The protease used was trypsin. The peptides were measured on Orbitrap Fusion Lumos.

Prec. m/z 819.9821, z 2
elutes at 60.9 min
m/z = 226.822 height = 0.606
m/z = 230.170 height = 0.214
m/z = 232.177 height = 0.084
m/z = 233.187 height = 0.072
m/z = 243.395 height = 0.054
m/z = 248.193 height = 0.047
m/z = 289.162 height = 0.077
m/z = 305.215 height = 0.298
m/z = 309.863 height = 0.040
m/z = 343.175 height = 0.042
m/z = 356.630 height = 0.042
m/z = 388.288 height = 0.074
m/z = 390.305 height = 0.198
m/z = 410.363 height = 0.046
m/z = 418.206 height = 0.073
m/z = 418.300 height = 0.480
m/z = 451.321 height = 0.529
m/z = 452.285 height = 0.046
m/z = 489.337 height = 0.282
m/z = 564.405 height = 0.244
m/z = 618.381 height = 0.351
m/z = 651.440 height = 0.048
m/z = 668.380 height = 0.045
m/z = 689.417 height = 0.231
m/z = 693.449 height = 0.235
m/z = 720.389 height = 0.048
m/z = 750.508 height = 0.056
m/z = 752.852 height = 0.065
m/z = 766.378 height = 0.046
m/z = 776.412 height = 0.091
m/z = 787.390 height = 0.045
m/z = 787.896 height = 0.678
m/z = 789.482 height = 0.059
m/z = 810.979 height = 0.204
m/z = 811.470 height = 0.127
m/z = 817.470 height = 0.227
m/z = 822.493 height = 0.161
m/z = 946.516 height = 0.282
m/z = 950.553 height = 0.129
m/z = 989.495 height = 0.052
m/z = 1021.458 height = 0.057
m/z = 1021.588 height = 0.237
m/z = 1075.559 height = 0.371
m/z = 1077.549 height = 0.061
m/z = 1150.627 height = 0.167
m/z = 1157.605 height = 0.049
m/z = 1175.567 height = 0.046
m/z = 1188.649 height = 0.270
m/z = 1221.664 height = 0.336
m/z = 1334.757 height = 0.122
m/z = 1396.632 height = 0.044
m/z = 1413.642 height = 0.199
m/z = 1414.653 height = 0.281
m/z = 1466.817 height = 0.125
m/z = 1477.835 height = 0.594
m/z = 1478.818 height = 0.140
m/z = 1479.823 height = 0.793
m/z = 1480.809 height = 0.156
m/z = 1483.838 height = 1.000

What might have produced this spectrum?
[TMTpro]-LAEAQEELK[TMTpro], 99%

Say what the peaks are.
305.215  cleaved tag
390.305  a1
418.300  b1
451.321  y1
489.337  b2
564.405  y2
618.381  b3
689.417  b4
693.449  y3
789.482  a5
810.979  prec-H2O^2
811.470  prec-NH3^2
817.470  b5
822.493  y4
946.516  b6
950.553  y5
1021.588  y6
1075.559  b7
1150.627  y7
1188.649  b8
1221.664  y8